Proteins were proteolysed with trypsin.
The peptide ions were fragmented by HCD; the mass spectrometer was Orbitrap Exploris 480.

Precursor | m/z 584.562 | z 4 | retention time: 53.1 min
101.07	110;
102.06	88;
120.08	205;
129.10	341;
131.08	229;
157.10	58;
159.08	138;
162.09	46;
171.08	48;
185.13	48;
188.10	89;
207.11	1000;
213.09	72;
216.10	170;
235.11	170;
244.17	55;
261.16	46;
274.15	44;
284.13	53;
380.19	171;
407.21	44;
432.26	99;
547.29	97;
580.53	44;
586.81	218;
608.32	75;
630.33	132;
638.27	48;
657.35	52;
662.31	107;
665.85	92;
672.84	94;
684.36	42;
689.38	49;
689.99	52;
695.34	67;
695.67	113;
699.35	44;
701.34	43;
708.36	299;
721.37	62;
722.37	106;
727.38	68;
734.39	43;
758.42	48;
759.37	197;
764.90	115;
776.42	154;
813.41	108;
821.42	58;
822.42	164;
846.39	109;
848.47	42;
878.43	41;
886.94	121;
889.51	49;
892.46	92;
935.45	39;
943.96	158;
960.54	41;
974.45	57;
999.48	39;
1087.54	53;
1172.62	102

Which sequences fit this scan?
SAQAGHVAVALASPDALSTESKPK [0.99]

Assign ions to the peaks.
y1-H2O+ 129.10, a2+ 131.08, y11++ 586.81, y7+ 776.42, b2+ 159.08, y12++ 630.33, immonium Q 101.07, y11+ 1172.62, b10+ 892.46, y13++ 665.85, immonium E 102.06, b9+ 821.42, y2+ 244.17, internal-PDA 284.13, y6+ 689.38, y9+ 960.54